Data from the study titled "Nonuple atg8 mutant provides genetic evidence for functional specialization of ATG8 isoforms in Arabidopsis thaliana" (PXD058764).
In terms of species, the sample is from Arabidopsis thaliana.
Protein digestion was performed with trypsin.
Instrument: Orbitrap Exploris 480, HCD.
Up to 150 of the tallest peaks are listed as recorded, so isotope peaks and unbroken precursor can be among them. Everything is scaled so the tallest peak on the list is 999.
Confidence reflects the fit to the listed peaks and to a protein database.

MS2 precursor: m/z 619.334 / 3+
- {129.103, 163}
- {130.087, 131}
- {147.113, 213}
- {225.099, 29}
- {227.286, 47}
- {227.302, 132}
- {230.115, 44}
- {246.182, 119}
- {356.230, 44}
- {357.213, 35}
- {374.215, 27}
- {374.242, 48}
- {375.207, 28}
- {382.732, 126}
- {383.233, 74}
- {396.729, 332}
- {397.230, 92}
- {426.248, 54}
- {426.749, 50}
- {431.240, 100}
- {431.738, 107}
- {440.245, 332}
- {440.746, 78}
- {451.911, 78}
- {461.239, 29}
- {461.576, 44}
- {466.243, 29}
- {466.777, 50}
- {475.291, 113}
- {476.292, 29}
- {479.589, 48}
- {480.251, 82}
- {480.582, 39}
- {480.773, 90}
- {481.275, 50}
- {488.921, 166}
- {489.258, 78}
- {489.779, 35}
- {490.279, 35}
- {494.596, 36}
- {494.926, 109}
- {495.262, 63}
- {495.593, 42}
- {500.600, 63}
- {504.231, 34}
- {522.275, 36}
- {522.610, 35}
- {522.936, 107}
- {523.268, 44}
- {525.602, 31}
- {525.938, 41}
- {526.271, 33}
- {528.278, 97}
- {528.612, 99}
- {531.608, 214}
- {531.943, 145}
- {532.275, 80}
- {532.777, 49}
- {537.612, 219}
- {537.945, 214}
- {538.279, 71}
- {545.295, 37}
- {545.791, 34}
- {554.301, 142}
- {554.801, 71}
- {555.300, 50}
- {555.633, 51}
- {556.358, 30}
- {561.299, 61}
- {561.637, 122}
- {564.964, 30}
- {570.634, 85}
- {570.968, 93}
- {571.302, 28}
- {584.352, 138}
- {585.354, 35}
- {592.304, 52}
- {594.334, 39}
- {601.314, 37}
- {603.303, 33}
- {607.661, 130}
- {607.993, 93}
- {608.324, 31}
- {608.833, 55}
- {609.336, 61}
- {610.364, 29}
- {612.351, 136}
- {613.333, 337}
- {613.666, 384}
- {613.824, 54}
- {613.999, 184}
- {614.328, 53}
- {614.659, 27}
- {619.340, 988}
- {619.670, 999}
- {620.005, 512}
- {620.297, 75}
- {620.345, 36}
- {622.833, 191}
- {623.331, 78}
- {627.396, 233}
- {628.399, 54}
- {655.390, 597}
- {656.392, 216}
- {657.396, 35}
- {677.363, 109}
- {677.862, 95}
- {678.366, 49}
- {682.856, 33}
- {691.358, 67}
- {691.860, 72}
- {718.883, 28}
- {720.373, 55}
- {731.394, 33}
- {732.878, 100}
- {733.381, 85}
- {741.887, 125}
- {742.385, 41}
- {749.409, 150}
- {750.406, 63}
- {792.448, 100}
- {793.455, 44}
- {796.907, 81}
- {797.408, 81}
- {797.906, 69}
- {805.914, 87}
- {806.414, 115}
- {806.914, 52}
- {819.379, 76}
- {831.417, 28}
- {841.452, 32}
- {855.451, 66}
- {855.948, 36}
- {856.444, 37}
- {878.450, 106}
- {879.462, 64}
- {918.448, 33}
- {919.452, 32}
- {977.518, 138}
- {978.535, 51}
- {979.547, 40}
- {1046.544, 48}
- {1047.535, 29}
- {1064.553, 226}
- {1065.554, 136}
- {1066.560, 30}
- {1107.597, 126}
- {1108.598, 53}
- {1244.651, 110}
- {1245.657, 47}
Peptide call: RVLTNAHSVEHHTQVK - 0.99
Formula: C79H130N28O24; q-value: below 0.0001; Observed mass: 1854.980 Da; Residues whose order the peaks leave open: R1-N5
Fragment annotation:
y1-H2O+: 129.103
y1-NH3+: 130.087
y1+: 147.113
int HS: 225.099
int TQ: 230.115
y2+: 246.182
y3-H2O+: 356.230
y3-NH3+: 357.213
y3+: 374.242
y6++: 375.207
b7++: 396.729
b7++ M+1: 397.230
b8-H2O++: 431.240
b8-NH3++: 431.738
b8++: 440.245
b8++ M+1: 440.746
int HTQV: 466.243
y4+: 475.291
y4+ M+1: 476.292
y8-H2O++: 480.251
b9-H2O++: 480.773
b9-H2O++ M+1: 481.275
b9++: 489.779
b9++ M+1: 490.279
int HHTQ: 504.231
b10-H2O++: 545.295
b10++: 554.301
b10++ M+1: 554.801
b10++ M+2: 555.300
a5+: 556.358
b5+: 584.352
b5+ M+1: 585.354
y10-H2O++: 592.304
y5-H2O+: 594.334
y10++: 601.314
y5+: 612.351
parent-H2O+++: 613.333
parent-H2O+++ M+1: 613.666
b11-H2O++: 613.824
parent-H2O+++ M+2: 613.999
parent-H2O+++ M+3: 614.328
parent+++: 619.340
parent+++ M+1: 619.670
parent+++ M+2: 620.005
parent+++ M+3: 620.345
b11++: 622.833
b11++ M+1: 623.331
a6+: 627.396
a6+ M+1: 628.399
b6+: 655.390
b6+ M+1: 656.392
b6+ M+2: 657.396
b12-NH3++: 682.856
b12++: 691.358
b12++ M+1: 691.860
y6-H2O+: 731.394
b13-H2O++: 732.878
b13-H2O++ M+1: 733.381
b13++: 741.887
b13++ M+1: 742.385
y6+: 749.409
y6+ M+1: 750.406
b7+: 792.448
b7+ M+1: 793.455
b14-H2O++: 796.907
b14-H2O++ M+1: 797.408
b14-H2O++ M+2: 797.906
b14++: 805.914
b14++ M+1: 806.414
b14++ M+2: 806.914
y15-H2O++: 841.452
b15++: 855.451
b15++ M+1: 855.948
b15++ M+2: 856.444
y7+: 878.450
y7+ M+1: 879.462
y8+: 977.518
y9-H2O+: 1046.544
y9-NH3+: 1047.535
y9+: 1064.553
y9+ M+1: 1065.554
y9+ M+2: 1066.560
b10+: 1107.597
b10+ M+1: 1108.598
b11+: 1244.651
b11+ M+1: 1245.657